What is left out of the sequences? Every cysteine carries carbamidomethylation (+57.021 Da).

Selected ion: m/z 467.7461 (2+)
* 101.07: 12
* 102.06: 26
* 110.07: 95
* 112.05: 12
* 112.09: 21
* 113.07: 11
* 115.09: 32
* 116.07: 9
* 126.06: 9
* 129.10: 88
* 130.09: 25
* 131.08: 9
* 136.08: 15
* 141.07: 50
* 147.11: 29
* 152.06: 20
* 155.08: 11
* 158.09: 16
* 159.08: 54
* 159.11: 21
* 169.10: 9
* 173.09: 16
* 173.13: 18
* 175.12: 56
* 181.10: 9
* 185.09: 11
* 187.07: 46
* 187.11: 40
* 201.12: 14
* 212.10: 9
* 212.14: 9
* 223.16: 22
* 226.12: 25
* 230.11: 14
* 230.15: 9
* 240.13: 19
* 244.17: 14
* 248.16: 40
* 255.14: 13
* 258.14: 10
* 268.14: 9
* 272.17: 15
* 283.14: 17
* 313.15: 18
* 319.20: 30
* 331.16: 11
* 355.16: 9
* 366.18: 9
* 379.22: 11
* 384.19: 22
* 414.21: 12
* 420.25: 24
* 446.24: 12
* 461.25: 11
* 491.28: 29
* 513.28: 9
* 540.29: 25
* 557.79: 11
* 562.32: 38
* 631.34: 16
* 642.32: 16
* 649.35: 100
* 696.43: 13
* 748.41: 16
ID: ADVSAATATK [almost certain]
Molecular formula: C38H67N11O16
Calculated monoisotopic mass: 933.4767 Da
Precursor error: +1.0 ppm
Share of listed intensity explained: 40%
Backbone bonds with an ion: 8 of 9
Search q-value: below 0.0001
From protein: Uncharacterized protein (NCU07942, Q7S9X6)
Taxon: Neurospora crassa
Precursor neutral mass: 933.478 Da
Order not shown by the fragments: A1-D2
Assigned peaks: 147.11 [y1], 248.16 [y2], 319.20 [y3], 420.25 [y4], 491.28 [y5], 562.32 [y6], 649.35 [y7], 187.07 [b2], 129.10 [y1-18], 130.09 [y1-17], 230.15 [y2-18], 631.34 [y7-18], 355.16 [b4-18], 159.08 [a2], 258.14 [a3], 212.10 [int(SAA-18)], 230.11 [int(SAA)], 331.16 [int(SAAT)]

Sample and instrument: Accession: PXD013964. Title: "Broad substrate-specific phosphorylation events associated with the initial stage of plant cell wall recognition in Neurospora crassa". The biological source of the sample is Neurospora crassa. Experimental condition: strain: FGSC 2489; genotype: wild type; medium: Vogel's salts, pre-grown on 2% sucrose; treatment: D-xylose; dose: 2 mM; time: 2 minute. Proteins were subjected to digestion with trypsin. Spectra were acquired on Q Exactive.